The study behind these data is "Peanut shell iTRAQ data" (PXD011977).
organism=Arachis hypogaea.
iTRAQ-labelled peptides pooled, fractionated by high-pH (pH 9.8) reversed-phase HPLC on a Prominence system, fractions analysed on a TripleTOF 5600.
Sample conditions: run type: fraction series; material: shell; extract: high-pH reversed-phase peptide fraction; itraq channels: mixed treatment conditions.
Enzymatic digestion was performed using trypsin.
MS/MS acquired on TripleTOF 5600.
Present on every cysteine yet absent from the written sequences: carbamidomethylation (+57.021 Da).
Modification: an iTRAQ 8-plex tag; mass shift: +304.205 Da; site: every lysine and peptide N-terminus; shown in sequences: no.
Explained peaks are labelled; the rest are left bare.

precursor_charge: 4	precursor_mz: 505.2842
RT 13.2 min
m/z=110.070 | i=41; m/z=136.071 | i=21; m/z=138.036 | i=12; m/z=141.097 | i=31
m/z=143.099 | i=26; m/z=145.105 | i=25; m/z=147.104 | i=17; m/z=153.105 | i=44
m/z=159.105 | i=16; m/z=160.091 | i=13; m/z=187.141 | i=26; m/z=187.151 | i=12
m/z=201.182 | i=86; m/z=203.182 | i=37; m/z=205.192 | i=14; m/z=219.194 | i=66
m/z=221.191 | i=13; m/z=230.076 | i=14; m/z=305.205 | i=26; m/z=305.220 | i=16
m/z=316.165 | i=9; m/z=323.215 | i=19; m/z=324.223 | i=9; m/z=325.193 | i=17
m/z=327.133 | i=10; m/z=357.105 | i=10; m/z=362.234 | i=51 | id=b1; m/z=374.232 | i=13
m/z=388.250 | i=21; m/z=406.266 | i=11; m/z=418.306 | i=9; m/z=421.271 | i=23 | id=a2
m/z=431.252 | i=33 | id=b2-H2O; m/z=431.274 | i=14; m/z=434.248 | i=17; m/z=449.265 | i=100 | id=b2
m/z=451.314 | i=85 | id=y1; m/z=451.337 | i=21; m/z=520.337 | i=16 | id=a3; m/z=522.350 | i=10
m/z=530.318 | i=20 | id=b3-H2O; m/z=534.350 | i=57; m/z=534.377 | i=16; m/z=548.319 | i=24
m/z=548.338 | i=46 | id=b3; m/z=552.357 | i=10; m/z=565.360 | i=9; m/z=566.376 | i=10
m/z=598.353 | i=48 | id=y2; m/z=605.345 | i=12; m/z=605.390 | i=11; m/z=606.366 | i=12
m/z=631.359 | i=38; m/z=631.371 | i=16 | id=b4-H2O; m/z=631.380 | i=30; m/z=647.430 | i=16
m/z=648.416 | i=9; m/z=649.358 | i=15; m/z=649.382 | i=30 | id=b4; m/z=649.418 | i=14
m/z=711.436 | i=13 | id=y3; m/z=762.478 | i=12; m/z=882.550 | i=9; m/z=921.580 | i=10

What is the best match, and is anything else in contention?
- GSVTISNDGATIM(ox)K: 99%

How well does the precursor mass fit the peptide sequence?
By calculation the m/z is 505.2817, which means an error of +5.0 ppm.

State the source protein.
3-hydroxy-3-methylglutaryl coenzyme A reductase (Ahy_A07g031576, A0A445C4E1), residues 689 to 702 (shared; other genes: 1).